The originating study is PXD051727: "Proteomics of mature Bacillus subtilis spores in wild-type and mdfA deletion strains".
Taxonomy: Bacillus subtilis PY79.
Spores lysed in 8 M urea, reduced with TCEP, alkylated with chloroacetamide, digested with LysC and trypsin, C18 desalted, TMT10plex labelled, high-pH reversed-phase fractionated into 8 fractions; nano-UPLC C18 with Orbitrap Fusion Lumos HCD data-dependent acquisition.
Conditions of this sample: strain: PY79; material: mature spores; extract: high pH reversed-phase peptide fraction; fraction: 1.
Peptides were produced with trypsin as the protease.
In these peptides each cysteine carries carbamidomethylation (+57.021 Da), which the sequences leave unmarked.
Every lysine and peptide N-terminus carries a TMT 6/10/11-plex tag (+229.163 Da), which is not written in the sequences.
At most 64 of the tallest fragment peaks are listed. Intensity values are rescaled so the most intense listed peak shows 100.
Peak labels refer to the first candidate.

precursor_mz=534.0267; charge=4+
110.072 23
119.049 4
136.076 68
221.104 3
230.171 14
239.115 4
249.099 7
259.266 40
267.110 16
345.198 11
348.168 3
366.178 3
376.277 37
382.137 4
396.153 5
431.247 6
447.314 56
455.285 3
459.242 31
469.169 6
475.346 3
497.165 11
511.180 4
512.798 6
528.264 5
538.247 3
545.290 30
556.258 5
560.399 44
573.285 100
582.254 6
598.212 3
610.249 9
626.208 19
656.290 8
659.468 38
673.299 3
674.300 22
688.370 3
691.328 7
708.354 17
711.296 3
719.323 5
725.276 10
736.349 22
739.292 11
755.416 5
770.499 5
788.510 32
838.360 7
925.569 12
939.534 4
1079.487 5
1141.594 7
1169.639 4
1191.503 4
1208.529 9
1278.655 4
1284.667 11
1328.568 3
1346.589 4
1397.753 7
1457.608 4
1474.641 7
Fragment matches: b(3) at 573.29 | Imm-Y at 136.08 | y(2) at 447.31 | y(3) at 560.40 | y(4) at 659.47 | y(1) at 376.28 | y(5) at 788.51 | b(2) at 459.24 | a(3) at 545.29 | Imm-H at 110.07 | b(4) at 736.35 | a(4) at 708.35 | internal-EH at 267.11 | cleaved tag at 230.17 | y(6) at 925.57 | b(1) at 345.20 | y(9) at 1284.67 | internal-DDEH at 497.17 | b(8) at 1208.53 | internal-EH-H2O at 249.10 | y(10) at 1397.75 | b(10) at 1474.64 | a(2) at 431.25 | b(4)-NH3 at 719.32 | internal-EHE at 396.15 | b(3)-NH3 at 556.26 | y(5)-H2O at 770.50 | b(7) at 1079.49 | internal-DEHE at 511.18 | b(10)-NH3 at 1457.61 | b(8)-NH3 at 1191.50 | internal-DEH at 382.14 | internal-EH-CO at 239.12 | y(8) at 1169.64 | b(9)-NH3 at 1328.57 | b(9)^2+ at 673.30 | internal-HEV at 366.18 | internal-HEV-H2O at 348.17
Proposed peptide: DNNYLDDEHEVIAK - 0.99
Mods: only the fixed ones
Molecular formula: C87[13C]8H147N21[15N]2O32
Precursor error: -0.7 ppm
Share of listed intensity explained: 76%
Bonds covered: 13 of 13
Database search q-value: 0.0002
Source protein: Spore coat protein E (cotE, P14016)
Location: 93-106
Species: Bacillus subtilis
Measured neutral mass: 2132.078 Da